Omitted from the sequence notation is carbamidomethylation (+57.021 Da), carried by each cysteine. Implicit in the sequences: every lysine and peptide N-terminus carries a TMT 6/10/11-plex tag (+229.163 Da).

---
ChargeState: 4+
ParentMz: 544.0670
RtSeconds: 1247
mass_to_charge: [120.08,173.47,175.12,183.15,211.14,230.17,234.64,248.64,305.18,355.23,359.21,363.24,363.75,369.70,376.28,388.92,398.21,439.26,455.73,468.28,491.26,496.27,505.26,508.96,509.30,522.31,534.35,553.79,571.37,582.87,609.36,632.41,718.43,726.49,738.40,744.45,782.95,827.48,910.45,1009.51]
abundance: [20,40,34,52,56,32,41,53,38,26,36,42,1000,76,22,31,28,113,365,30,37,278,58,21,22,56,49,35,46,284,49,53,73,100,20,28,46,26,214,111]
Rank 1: EHLEGDVPLIDPPKR [near certain, 99%]
PTMs: only the fixed ones
Formula: C92[13C]8H163N23[15N]2O28
Error: +3.7 ppm
Bonds covered: 10 of 14
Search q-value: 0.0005
Taxon: Chlamydomonas reinhardtii
Residues whose order the peaks leave open: L9-D11, P12-K14
Ion assignments:
363.75: y4^2
455.73: b6^2
582.87: y8^2
496.27: b2
910.45: b6
439.26: int(PLID)
1009.51: b7
726.49: y4
369.70: b4^2
718.43: y11^2
505.26: b7^2
211.14: int(PL)
632.41: y9^2
248.64: b2^2
183.15: int(PL-CO)
534.35: y7^2
609.36: b3
782.95: y12^2
305.18: b3^2
359.21: b1
553.79: b8^2
175.12: y1
230.17: whole tag
388.92: y8^3
468.28: a2
398.21: b5^2
355.23: y4-NH3^2
738.40: b4

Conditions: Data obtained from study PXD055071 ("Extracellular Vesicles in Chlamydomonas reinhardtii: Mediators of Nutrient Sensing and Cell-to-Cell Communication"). This one is from Chlamydomonas reinhardtii. Experimental condition: material: extracellular vesicles from culture medium. Proteolytic enzyme: trypsin. MS/MS on Orbitrap Fusion, fragmentation by HCD.